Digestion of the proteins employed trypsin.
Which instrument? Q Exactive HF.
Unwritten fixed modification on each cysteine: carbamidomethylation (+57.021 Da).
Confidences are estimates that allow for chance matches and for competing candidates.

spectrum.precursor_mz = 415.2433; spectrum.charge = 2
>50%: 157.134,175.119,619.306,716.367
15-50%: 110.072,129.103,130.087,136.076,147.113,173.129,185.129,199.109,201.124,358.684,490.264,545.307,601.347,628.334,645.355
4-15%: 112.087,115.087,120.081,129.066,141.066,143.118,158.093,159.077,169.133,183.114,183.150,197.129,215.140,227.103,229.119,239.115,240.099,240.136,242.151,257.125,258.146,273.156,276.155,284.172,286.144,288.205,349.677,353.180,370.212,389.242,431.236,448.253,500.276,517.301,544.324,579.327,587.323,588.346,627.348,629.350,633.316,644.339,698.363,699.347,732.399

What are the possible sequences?
ALQQLEK, 0.85

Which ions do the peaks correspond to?
y1 (147.113) | y2 (276.155) | y3 (389.242) | y4 (517.301) | y5 (645.355) | b2 (185.129) | y1-H2O (129.103) | y1-NH3 (130.087) | y2-H2O (258.146) | y4-NH3 (500.276) | y5-H2O (627.348) | y5-NH3 (628.334) | a2 (157.134) | internal-LQQ (370.212)

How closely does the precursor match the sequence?
That is an error of +1.8 ppm, since the calculated m/z is 415.2425.

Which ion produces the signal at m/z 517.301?
m/z 517.301, ion y4, the last 4 residues (QLEK), charge 1+.

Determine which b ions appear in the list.
b2.